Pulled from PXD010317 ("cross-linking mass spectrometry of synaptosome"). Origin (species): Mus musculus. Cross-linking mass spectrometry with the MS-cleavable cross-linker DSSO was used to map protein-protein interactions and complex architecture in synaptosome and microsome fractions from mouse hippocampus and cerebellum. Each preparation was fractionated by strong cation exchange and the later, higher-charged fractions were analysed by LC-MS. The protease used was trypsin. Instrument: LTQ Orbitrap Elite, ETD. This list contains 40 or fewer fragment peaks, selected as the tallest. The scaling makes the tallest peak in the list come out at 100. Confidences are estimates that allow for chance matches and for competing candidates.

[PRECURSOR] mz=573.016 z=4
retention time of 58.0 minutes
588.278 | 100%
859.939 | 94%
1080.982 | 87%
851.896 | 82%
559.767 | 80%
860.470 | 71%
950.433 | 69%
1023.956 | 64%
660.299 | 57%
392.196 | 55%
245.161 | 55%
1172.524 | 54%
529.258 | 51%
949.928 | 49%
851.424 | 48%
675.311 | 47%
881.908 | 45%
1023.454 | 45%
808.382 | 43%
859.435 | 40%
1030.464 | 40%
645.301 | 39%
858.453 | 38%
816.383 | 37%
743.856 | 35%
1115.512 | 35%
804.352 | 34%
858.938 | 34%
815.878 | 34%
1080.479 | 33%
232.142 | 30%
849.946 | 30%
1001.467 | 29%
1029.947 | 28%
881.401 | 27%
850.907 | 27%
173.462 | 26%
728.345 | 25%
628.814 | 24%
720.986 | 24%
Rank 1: LNM(+15.99)HMNVQNGKWESDPSGTK, firm
Formula: C95H149N29O33S2; Explained intensity: 67%; Source protein: Amyloid-beta precursor protein (App, P12023); Residues: 41-60; Protein's organism: Mus musculus; Measured neutral mass: 2288.035 Da; Stretches of unproven order: L1-N2, N6-Q8, K11-W12, D15-G18
Ions assigned:
| m/z | ion |
|---|---|
| 588.278 | z6 |
| 851.896 | c14++ |
| 559.767 | z10++ |
| 950.433 | z17++ M+1 |
| 1023.956 | z18++ M+1 |
| 660.299 | c5 |
| 392.196 | c3 |
| 245.161 | c2 |
| 1172.524 | c10 |
| 529.258 | c4 |
| 949.928 | z17++ |
| 675.311 | z7 |
| 881.908 | z16++ M+1 |
| 1023.454 | z18++ |
| 808.382 | c13++ |
| 645.301 | z12++ |
| 816.383 | z15++ M+1 |
| 743.856 | c12++ |
| 1115.512 | c9 |
| 804.352 | z8 |
| 815.878 | z15++ |
| 1080.479 | c19++ |
| 232.142 | z2 |
| 1001.467 | c8 |
| 1029.947 | c18++ |
| 881.401 | z16++ |